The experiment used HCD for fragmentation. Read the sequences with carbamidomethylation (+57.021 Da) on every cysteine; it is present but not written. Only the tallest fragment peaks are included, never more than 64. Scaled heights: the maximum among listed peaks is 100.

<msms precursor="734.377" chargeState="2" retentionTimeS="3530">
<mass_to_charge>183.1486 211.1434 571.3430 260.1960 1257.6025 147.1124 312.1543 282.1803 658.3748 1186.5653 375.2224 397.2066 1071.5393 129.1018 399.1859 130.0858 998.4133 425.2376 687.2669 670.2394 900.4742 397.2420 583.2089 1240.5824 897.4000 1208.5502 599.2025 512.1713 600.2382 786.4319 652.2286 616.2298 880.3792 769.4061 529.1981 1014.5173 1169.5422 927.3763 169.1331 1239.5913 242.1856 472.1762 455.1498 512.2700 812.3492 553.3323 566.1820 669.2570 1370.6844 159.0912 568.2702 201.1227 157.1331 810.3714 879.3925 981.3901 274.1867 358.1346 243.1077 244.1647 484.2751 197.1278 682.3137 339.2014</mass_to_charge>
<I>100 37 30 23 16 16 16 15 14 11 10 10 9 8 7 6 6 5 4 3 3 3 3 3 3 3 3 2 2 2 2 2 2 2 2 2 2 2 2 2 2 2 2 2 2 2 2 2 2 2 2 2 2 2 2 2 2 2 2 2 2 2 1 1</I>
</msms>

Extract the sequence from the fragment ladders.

Precursor m/z 734.377 at 2+ works out to 1466.739 Da neutral mass.

Take water plus a proton (19.018) as the start and read the y series from the C-terminus:
y1 147.1124: +128.0946 = K
y2 260.1960: +113.0836 = L/I
y3 375.2224: +115.0264 = D
y5 571.3430: +196.1206 = a gap that could be P + V
y6 658.3748: +87.0318 = S
y7 786.4319: +128.0571 = Q
y8 900.4742: +114.0423 = N
y9 1014.5173: +114.0431 = N
y10 1071.5393: +57.0220 = G
y11 1186.5653: +115.0260 = a gap consistent with D
y12 1257.6025: +71.0372 = A
y13 1370.6844: +113.0819 = L/I
Difference between MH+ and the last y ion: 97.06 = P

Stepping through the b ions from the N-terminus, beginning from a proton (1.007):
b2 211.1434: +210.1361 = a gap that could be L/I + P
b3 282.1803: +71.0369 = A
b4 397.2066: +115.0263 = a gap consistent with D
b6 568.2702: +171.0636 = a gap that could be G + N
b7 682.3137: +114.0435 = N
b8 810.3714: +128.0577 = Q
b9 897.4000: +87.0286 = S
b 1208.5502: +311.1502 = an unresolved gap
Step from the final b ion to the whole peptide (MH+ - H2O): 241.19 = a gap that could be K + L/I

Sequence with mass gaps: PLA[gap 115.0263]GNNQS[gap 196.1206]DLK. I and L are not distinguished.

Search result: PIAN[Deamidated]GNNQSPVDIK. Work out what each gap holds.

115.0263: N[Deamidated], 115.027 by calculation
196.1206: PV, 196.121 by calculation
Its calculated mass is 1466.737 Da, and the precursor gives 1466.739.

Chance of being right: 0.99
Peak identities: 129.1018 -> y1-H2O, 130.0858 -> y1-NH3, 147.1124 -> y1, 169.1331 -> internal PV-CO, 183.1486 -> a2, 197.1278 -> internal PV, 211.1434 -> b2, 242.1856 -> y2-H2O, 243.1077 -> internal NQ, 260.1960 -> y2, 282.1803 -> b3, 312.1543 -> internal PVD, 358.1346 -> internal AN[Deamidated]GN, 375.2224 -> y3, 397.2066 -> b4, 399.1859 -> internal SPVD, 425.2376 -> internal PVDI, 553.3323 -> y5-H2O, 568.2702 -> b6, 571.3430 -> y5, 658.3748 -> y6, 682.3137 -> b7, 769.4061 -> y7-NH3, 786.4319 -> y7, 810.3714 -> b8, 879.3925 -> b9-H2O, 880.3792 -> b9-NH3, 897.4000 -> b9, 900.4742 -> y8, 1014.5173 -> y9, 1071.5393 -> y10, 1169.5422 -> y11-NH3, 1186.5653 -> y11, 1208.5502 -> b12, 1239.5913 -> y12-H2O, 1240.5824 -> y12-NH3, 1257.6025 -> y12, 1370.6844 -> y13